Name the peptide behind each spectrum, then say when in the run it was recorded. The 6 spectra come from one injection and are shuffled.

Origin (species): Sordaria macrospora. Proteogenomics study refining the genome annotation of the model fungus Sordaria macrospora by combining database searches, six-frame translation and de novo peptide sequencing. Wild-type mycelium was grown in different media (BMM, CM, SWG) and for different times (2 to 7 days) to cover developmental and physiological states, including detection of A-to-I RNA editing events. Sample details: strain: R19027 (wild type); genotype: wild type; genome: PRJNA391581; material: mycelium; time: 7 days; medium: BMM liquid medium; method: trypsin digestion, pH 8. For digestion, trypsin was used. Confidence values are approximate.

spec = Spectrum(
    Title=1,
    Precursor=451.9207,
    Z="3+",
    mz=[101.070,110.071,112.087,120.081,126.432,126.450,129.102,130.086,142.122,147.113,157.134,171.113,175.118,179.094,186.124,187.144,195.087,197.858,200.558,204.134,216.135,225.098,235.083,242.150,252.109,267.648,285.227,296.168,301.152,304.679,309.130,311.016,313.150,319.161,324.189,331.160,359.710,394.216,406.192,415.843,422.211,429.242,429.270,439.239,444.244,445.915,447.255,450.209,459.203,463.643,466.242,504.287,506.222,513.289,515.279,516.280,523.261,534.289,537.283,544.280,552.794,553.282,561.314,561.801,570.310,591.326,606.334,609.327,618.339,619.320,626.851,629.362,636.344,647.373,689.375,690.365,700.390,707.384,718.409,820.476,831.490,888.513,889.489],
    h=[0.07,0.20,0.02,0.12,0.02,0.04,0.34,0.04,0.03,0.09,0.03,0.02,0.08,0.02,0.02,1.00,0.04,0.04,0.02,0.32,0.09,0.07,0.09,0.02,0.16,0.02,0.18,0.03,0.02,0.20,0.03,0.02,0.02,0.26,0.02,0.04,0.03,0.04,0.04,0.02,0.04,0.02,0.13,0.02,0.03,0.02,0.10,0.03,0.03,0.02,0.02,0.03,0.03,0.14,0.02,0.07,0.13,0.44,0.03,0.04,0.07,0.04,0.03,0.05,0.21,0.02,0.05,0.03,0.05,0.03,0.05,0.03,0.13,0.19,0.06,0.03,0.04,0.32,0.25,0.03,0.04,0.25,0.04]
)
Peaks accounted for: {"y1+": 147.113, "y2+": 204.134, "y3+": 319.161, "y4+": 447.255, "y5+": 534.289, "y5++": 267.648, "y6+": 647.373, "y6++": 324.189, "y7+": 718.409, "y7++": 359.710, "y8+": 831.490, "y9+": 888.513, "y10++": 513.289, "y11++": 570.310, "y12++": 626.851, "b4+": 466.242, "b5+": 523.261, "b6+": 636.344, "b7+": 707.384, "b8+": 820.476, "y1-H2O+": 129.102, "y1-NH3+": 130.086, "y2-H2O+": 186.124, "y3-H2O+": 301.152, "y4-H2O+": 429.242, "y5-H2O+": 516.280, "y6-H2O+": 629.362, "y7-H2O+": 700.390, "y10-H2O++": 504.287, "y11-NH3++": 561.801, "b6-H2O+": 618.339, "b6-NH3+": 619.320, "b7-H2O+": 689.375, "b7-NH3+": 690.365, "b9-H2O+": 889.489, "a2+": 187.144, "precursor-H2O+++": 445.915, "int(GI)": 171.113, "int(HG)": 195.087, "int(SK)": 216.135, "int(GIA)": 242.150, "int(NH)": 252.109, "int(NHG)": 309.130, "int(SKD-H2O)": 313.150, "int(SKD)": 331.160, "int(LNHG)": 422.211, "int(LSKD)": 444.244, "imm H": 110.071}
Putative peptide: TLNHGIALSKDGK
Match confidence: very high, 99%
Close rivals: nothing close
Elution time: 9.2 minutes

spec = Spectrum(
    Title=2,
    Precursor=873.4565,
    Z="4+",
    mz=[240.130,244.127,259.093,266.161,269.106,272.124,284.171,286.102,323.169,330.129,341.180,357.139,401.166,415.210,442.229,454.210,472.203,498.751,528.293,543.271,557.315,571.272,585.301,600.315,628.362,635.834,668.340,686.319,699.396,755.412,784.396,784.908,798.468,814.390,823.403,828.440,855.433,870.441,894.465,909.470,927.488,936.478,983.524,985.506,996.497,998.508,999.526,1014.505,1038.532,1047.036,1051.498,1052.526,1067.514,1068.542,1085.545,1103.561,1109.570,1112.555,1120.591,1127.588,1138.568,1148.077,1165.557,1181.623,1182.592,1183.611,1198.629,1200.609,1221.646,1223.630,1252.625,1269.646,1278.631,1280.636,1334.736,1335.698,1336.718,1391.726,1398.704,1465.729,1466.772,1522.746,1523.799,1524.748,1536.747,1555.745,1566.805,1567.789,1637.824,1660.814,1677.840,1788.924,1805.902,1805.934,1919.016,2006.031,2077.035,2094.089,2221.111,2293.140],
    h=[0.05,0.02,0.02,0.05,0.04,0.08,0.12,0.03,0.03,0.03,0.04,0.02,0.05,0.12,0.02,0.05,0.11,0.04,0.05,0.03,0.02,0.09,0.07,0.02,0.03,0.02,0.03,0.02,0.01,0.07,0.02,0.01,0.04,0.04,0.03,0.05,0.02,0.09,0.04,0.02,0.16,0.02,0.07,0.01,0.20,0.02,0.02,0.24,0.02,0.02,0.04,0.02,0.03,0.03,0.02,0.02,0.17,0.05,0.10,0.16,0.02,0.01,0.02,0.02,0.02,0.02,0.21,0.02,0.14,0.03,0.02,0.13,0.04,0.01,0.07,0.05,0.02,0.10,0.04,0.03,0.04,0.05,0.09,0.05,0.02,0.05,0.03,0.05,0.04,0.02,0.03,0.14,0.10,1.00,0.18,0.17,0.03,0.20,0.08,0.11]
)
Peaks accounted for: {"y2+": 284.171, "y3+": 415.210, "y4+": 528.293, "y6+": 755.412, "y7+": 870.441, "y8+": 983.524, "y9+": 1120.591, "y10+": 1221.646, "y11+": 1334.736, "y12+": 1465.729, "y13+": 1566.805, "y14+": 1637.824, "y16+": 1805.934, "y17+": 1919.016, "y18+": 2006.031, "y19++": 1047.036, "y21+": 2293.140, "y22++": 1182.592, "y24+++": 855.433, "b3+": 272.124, "b4+": 401.166, "b5+": 472.203, "b6+": 571.272, "b8+": 814.390, "b9+": 927.488, "b10+": 1014.505, "b11+": 1127.588, "b12+": 1198.629, "b13+": 1269.646, "b14+": 1398.704, "y2-H2O+": 266.161, "y9-NH3+": 1103.561, "y16-NH3+": 1788.924, "y16-H2O++": 894.465, "y19-NH3++": 1038.532, "y21-NH3++": 1138.568, "b9-H2O+": 909.470, "b10-H2O+": 996.497, "b10-H2O++": 498.751, "b11-H2O+": 1109.570, "b12-NH3+": 1181.623, "b13-NH3+": 1252.625, "b16-NH3+": 1555.745, "a3+": 244.127, "a6+": 543.271, "int(EE)": 259.093, "int(MH)": 269.106, "int(AEE)": 330.129, "int(PAAT)": 341.180, "int(PAATML)": 585.301}
Putative peptide: AAEEAVDKLSIAAESSIPAATMLTHLDNIIMHK
Match confidence: very high, 99%
Close rivals: nothing close
Elution time: 91.0 minutes

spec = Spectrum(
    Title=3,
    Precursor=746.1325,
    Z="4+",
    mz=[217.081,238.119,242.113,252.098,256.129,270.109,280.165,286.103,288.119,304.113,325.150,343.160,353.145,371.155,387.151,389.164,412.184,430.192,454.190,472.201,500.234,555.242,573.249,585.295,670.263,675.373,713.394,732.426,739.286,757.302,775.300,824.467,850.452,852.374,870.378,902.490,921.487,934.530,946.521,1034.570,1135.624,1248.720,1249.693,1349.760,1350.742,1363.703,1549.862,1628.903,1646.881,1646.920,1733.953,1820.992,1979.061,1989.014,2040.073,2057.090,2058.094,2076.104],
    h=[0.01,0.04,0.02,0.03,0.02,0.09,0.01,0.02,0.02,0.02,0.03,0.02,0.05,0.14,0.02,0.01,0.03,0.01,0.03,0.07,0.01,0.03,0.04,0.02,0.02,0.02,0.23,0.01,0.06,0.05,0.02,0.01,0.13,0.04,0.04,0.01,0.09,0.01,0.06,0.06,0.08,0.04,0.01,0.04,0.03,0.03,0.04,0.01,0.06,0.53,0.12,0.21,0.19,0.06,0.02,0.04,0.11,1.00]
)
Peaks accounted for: {"y6+": 713.394, "y7+": 850.452, "y8+": 921.487, "y9+": 1034.570, "y10+": 1135.624, "y11+": 1248.720, "y12+": 1349.760, "y12++": 675.373, "y14+": 1549.862, "y15+": 1646.920, "y16+": 1733.953, "y17+": 1820.992, "y18++": 946.521, "y19+": 1979.061, "y20+": 2076.104, "b3+": 288.119, "b4+": 389.164, "y15-H2O+": 1628.903, "y17-NH3++": 902.490, "y20-H2O+": 2058.094, "b3-H2O+": 270.109, "b4-H2O+": 371.155, "b5-H2O+": 472.201, "b6-H2O+": 573.249, "b8-H2O+": 775.300, "int(TD)": 217.081, "int(PSA-H2O)": 238.119, "int(PSA)": 256.129, "int(TDS-H2O)": 286.103, "int(TDS)": 304.113, "int(PSAS)": 343.160, "int(PSASS)": 430.192}
Putative peptide: (ac)-GSTTTTDSLPSASSPSLTLTLAHPSERPK
Match confidence: very high, 99%
Close rivals: nothing close
Elution time: 59.4 minutes

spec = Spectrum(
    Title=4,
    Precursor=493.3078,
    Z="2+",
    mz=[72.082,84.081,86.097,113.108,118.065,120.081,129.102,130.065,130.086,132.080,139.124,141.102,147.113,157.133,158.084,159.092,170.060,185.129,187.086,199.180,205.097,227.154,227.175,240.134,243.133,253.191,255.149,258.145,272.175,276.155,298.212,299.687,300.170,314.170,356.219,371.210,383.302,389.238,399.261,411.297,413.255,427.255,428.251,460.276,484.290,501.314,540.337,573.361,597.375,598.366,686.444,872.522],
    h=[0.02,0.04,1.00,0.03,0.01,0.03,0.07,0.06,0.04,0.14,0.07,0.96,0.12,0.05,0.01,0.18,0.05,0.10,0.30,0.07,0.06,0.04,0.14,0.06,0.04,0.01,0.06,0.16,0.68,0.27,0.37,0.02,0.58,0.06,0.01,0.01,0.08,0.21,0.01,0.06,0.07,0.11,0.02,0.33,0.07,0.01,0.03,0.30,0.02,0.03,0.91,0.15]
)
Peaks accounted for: {"y1+": 147.113, "y2+": 276.155, "y3+": 389.238, "y4+": 460.276, "y5+": 573.361, "y6+": 686.444, "y7+": 872.522, "b2+": 300.170, "b3+": 413.255, "b5+": 597.375, "y1-H2O+": 129.102, "y1-NH3+": 130.086, "y2-H2O+": 258.145, "y7-NH3++": 428.251, "a2+": 272.175, "int(IA-CO)": 157.133, "int(IA)": 185.129, "int(LI-CO)": 199.180, "int(LI)": 227.175, "int(IE)": 243.133, "int(LIA)": 298.212, "int(AIE)": 314.170, "int(LIAI)": 411.297, "int(IAIE)": 427.255, "int(WLIA)": 484.290, "imm K-NH3": 84.081, "imm L/I": 86.097, "imm W": 159.092}
Putative peptide: LWLIAIEK
Match confidence: very high, 99%
Close rivals: nothing close
Elution time: 69.5 minutes

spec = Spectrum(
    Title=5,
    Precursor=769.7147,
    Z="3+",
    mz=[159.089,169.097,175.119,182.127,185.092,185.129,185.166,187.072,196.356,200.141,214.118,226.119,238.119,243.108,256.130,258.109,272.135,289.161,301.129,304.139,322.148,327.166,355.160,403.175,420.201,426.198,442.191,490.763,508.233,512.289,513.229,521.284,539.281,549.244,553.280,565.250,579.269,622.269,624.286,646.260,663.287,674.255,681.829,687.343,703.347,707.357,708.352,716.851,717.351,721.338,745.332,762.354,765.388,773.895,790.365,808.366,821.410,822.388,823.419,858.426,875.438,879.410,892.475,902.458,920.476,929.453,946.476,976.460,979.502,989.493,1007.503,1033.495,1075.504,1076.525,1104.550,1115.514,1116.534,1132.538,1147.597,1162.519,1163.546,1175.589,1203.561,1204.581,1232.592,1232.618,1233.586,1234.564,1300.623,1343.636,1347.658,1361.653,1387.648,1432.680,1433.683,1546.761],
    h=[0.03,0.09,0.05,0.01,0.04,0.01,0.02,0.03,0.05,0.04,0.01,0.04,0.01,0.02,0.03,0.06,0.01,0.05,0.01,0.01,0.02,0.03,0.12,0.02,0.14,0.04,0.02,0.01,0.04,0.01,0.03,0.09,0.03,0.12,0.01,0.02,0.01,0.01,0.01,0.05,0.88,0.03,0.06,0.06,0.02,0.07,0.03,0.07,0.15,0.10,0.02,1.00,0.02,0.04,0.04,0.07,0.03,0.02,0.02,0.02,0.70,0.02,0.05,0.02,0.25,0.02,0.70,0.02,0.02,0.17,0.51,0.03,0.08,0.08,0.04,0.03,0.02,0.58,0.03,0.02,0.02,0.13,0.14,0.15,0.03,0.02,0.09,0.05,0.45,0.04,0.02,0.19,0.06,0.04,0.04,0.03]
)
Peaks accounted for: {"y1+": 175.119, "y2+": 289.161, "y3+": 420.201, "y4+": 549.244, "y5+": 663.287, "y6+": 762.354, "y7+": 875.438, "y8+": 946.476, "y9+": 1075.504, "y10+": 1132.538, "y11+": 1203.561, "y12+": 1300.623, "y13+": 1387.648, "b2+": 200.141, "b5+": 521.284, "b6+": 707.357, "b8+": 821.410, "b9+": 920.476, "b10+": 1007.503, "b11+": 1104.550, "b12+": 1175.589, "b13+": 1232.618, "b14+": 1361.653, "b15+": 1432.680, "b15++": 716.851, "y2-NH3+": 272.135, "y3-NH3+": 403.175, "y5-NH3+": 646.260, "y6-NH3+": 745.332, "y7-NH3+": 858.426, "y8-NH3+": 929.453, "y10-NH3+": 1115.514, "b2-H2O+": 182.127, "b9-H2O+": 902.458, "b10-H2O+": 989.493, "b14-H2O+": 1343.636, "a9+": 892.475, "a10+": 979.502, "a12+": 1147.597, "int(AP)": 169.097, "int(PS)": 185.092, "int(AL)": 185.129, "int(GE)": 187.072, "int(VN)": 214.118, "int(PAG)": 226.119, "int(APS-H2O)": 238.119, "int(APS)": 256.130, "int(AGE)": 258.109, "int(WGG)": 301.129, "int(PSH-H2O)": 304.139, "int(PSH)": 322.148, "int(PAGE)": 355.160, "int(PAGEA)": 426.198, "int(PSHW)": 508.233, "int(PAGEAL)": 539.281, "int(PSHWG)": 565.250, "int(PSHWGG)": 622.269, "imm W": 159.089, "b15+ 13C": 1433.683}
Putative peptide: KAPSHWGGVSPAGEALVNEMNR
Match confidence: very high, 99%
Close rivals: nothing close
Elution time: 42.2 minutes

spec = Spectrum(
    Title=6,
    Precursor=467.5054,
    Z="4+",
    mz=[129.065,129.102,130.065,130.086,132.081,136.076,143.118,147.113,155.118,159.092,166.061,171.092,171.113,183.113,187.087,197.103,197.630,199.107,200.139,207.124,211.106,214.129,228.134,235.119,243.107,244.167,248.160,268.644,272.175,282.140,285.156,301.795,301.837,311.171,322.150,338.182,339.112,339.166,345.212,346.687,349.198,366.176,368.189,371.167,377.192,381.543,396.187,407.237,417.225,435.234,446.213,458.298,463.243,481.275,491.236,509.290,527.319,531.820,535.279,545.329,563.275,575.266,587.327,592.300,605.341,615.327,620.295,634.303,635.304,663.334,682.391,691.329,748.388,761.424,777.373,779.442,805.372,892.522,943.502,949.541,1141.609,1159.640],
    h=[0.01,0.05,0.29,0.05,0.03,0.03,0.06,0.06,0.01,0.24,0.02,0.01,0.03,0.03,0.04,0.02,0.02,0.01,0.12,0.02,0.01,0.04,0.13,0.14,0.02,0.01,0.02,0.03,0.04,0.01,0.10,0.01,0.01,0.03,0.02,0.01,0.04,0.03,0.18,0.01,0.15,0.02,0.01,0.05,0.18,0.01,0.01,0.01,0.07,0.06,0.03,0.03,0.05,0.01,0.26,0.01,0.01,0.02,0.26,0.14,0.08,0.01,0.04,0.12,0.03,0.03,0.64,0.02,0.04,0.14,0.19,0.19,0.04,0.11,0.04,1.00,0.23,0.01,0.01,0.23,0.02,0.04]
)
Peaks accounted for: {"y1+": 147.113, "y2+": 248.160, "y3+": 345.212, "y4+": 458.298, "y5+": 545.329, "y6+": 682.391, "y6+++": 228.134, "y7+": 779.442, "y8+": 892.522, "y9+": 949.541, "y10++": 531.820, "b2+": 214.129, "b3+": 377.192, "b4+": 563.275, "b4++": 282.140, "b5+": 620.295, "b6+": 691.329, "b7+": 805.372, "y1-H2O+": 129.102, "y1-NH3+": 130.086, "y5-H2O+": 527.319, "y7-H2O+": 761.424, "y11-NH3+": 1159.640, "b2-NH3+": 197.103, "a3+": 349.198, "a4+": 535.279, "a5+": 592.300, "a6+": 663.334, "precursor-NH3++++": 463.243, "int(GA)": 129.065, "int(LG-CO)": 143.118, "int(LG)": 171.113, "int(PT)": 199.107, "int(PH-CO)": 207.124, "int(PH)": 235.119, "int(GAN)": 243.107, "int(NLG)": 285.156, "int(PHS)": 322.150, "int(HSL)": 338.182, "int(LPHS)": 435.234, "imm Y": 136.076, "imm W": 159.092}
Putative peptide: RGYWGANLGLPHSLPTK
Match confidence: very high, 99%
Close rivals: nothing close
Elution time: 47.8 minutes